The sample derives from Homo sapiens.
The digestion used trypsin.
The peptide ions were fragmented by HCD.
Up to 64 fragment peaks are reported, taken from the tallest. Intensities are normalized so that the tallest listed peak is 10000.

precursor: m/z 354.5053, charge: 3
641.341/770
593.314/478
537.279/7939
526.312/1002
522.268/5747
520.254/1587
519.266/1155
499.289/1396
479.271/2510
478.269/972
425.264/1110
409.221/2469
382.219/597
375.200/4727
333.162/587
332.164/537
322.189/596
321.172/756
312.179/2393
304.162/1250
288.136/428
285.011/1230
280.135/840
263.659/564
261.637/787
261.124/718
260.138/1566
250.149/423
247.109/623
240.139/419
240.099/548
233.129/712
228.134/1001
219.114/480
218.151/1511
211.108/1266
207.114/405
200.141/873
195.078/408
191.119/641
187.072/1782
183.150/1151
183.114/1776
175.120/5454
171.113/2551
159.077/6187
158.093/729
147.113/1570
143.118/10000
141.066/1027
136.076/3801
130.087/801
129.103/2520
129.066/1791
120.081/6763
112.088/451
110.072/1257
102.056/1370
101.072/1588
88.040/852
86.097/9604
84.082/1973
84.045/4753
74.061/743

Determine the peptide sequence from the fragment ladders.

A precursor at m/z 354.5053 with charge 3+ means a neutral mass of 1060.494 Da.

y ions, from the C-terminus, starting at water plus a proton (19.018):
y1 175.120: +156.102 = R
y2 312.179: +137.059 = H
y3 425.264: +113.085 = L/I
y4 526.312: +101.048 = T
y5 641.341: +115.029 = D
Delta (MH+ - last y): 420.16 = a gap that this step does not resolve

What the steps support is [420.16 Da]DTLHR; they leave the rest open. Each L may be isoleucine.

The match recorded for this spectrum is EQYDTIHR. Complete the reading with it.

EQY weighs 420.164, for the gap of 420.16.
The peptide's calculated mass is 1060.494 Da.

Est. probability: 99%
Assigned peaks:
imm(T)	74.061
imm(E-H2O)	84.045
imm(L/I)	86.097
imm(D)	88.040
imm(Q)	101.072
a1+	102.056
imm(H)	110.072
imm(R-NH3)	112.088
imm(Y)	136.076
y1-NH3+	158.093
y1+	175.120
b2-H2O+	240.099
y4++	263.659
y2+	312.179
y5++	321.172
y3+	425.264
y4+	526.312
y5+	641.341